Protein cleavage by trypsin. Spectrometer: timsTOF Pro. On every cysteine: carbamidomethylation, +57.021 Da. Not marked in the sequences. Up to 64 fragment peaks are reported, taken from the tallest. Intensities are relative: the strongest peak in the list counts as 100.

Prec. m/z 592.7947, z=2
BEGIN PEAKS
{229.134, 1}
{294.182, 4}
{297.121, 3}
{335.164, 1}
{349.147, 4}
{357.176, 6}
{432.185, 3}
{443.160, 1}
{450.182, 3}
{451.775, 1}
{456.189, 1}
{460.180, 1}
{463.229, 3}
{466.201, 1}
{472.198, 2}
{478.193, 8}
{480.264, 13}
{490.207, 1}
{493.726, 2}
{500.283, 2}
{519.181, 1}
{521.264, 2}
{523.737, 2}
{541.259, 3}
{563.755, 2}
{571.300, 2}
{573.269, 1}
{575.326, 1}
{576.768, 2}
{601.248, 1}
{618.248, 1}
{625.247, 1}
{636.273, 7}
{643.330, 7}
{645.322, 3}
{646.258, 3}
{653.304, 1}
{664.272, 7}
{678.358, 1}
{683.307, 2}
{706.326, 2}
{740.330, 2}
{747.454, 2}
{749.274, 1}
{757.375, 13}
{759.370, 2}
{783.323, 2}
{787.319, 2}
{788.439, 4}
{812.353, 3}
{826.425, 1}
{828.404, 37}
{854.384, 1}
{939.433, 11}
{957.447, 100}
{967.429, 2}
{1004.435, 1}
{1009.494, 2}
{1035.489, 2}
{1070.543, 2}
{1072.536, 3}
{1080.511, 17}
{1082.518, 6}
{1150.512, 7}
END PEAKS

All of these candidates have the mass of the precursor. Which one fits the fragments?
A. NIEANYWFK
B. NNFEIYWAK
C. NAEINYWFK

Answer A: NIEANYWFK. A count of matched b and y ions gives 8 for A, 2 for B and 5 for C.

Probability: 99%
Assignments: y2 (294.182) | b3 (357.176) | y3-17 (463.229) | int. EANY (478.193) | y3 (480.264) | y4 (643.330) | y5-17 (740.330) | y5 (757.375) | y6 (828.404) | y7-18 (939.433) | y7 (957.447) | y8 (1070.543)